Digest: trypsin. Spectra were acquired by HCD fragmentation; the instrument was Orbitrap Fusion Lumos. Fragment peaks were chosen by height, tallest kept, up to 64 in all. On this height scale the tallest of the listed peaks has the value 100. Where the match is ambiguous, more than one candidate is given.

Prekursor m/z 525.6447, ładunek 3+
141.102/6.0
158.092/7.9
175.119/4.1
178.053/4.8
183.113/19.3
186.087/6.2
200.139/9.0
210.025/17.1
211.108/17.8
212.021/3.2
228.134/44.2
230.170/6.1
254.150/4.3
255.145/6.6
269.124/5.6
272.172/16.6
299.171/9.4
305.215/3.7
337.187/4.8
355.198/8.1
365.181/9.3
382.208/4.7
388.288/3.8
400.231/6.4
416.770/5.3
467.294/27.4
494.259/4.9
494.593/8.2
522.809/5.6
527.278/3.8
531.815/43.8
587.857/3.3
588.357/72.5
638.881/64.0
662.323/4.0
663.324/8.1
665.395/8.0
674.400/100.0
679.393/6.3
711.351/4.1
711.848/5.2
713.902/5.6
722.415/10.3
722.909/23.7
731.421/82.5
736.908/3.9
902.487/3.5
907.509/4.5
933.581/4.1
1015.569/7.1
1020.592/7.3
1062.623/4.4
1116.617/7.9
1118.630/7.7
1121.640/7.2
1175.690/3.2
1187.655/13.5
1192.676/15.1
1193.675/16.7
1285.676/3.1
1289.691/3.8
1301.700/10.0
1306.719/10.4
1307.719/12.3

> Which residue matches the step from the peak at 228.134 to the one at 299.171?
Gap: 71.037 | Match: alanine (A) | Residue mass: 71.037

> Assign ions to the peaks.
158.092: y1-NH3 | 175.119: y1 | 186.087: int NA | 200.139: a2 | 211.108: b2-NH3 | 228.134: b2 | 255.145: y2-NH3 | 272.172: y2 | 299.171: b3 | 305.215: intact tag | 382.208: b4-H2O | 400.231: y3 | 416.770: y4^2 | 467.294: y5^2 | 522.809: y6-H2O^2 | 531.815: y6^2 | 588.357: b8^2 | 638.881: y8^2 | 665.395: y9-H2O^2 | 674.400: y9^2 | 722.415: y10-H2O^2 | 722.909: y10-NH3^2 | 731.421: y10^2 | 933.581: y5 | 1062.623: y6 | 1175.690: b8

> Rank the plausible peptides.
INATLETK[TMTpro]QPR, almost certain, 99%

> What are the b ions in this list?
b2, b3 and b8.

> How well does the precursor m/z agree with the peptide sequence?
The expected m/z is 525.6444, making the error +0.7 ppm.